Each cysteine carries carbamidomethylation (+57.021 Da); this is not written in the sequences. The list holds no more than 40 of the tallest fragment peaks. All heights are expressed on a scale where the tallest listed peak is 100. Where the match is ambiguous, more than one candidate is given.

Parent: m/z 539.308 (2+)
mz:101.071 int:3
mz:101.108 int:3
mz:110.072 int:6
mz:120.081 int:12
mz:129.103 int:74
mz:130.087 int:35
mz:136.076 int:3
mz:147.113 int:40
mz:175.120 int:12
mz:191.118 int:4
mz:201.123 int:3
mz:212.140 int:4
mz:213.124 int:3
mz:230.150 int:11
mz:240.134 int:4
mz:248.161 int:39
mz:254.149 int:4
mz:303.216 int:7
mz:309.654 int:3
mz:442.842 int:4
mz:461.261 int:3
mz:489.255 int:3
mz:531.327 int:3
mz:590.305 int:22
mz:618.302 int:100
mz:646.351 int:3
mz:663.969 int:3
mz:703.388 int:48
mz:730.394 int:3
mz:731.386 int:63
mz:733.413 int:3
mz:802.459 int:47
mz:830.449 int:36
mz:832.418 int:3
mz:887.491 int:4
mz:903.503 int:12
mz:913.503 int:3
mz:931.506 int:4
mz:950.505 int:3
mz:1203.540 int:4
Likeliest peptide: AFRNEIVTK
Reliability: 0.99
Mods: none
Chemical formula: C48H80N14O14
Theoretical neutral mass: 1076.5978 Da
Explained intensity: 88%
Bond coverage: 6 of 8
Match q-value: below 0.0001
Measured neutral mass: 1076.601 Da
Order taken from the database: A1-R3
Fragment matches:
  101.108 immonium K
  120.081 immonium F
  129.103 y1-H2O
  130.087 y1-NH3
  147.113 y1
  191.118 a2
  201.123 internal VT
  230.150 y2-H2O
  248.161 y2
  309.654 b5²⁺
  461.261 a4
  489.255 b4
  590.305 a5
  618.302 b5
  703.388 y6
  731.386 b6
  802.459 a7
  830.449 b7
  903.503 a8
  913.503 b8-H2O
  931.506 b8

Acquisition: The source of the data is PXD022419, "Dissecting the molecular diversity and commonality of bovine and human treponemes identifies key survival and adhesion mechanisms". Sample conditions: material: cell pellet. Protease: trypsin. Spectra were acquired on Q Exactive.